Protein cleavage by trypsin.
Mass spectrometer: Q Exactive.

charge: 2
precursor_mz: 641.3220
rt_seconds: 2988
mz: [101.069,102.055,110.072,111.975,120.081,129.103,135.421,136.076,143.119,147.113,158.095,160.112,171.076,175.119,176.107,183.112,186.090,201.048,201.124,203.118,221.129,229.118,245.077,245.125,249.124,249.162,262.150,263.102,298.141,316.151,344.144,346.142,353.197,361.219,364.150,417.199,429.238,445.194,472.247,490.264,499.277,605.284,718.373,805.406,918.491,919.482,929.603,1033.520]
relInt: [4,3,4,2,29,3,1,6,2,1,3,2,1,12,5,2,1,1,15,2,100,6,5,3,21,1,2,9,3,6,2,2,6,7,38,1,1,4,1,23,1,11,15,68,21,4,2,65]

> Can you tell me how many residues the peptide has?
Residue count: 11.

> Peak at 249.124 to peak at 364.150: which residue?
With a residue mass of 115.027, aspartate (D) matches the gap of 115.026.

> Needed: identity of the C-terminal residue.
R = arginine.

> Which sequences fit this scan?
TFDISIDEVSR
ID confidence: very strong, 99%
Runners-up: none close

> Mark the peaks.
221.129 is a2 | 805.406 is y7 | 1033.520 is y9 | 364.150 is b3 | 120.081 is immonium F | 490.264 is y4 | 249.124 is b2 | 918.491 is y8 | 201.124 is int. IS | 718.373 is y6 | 175.119 is y1 | 605.284 is y5 | 263.102 is int. FD | 361.219 is y3 | 229.118 is int. DI | 316.151 is int. DIS | 245.077 is int. DE | 445.194 is int. SIDE | 298.141 is int. DIS-H2O | 245.125 is y2-NH3 | 158.095 is y1-NH3 | 102.055 is immonium E | 262.150 is y2 | 346.142 is b3-H2O | 183.112 is int. IS-H2O | 344.144 is int. DEV | 429.238 is int. DISI | 472.247 is y4-H2O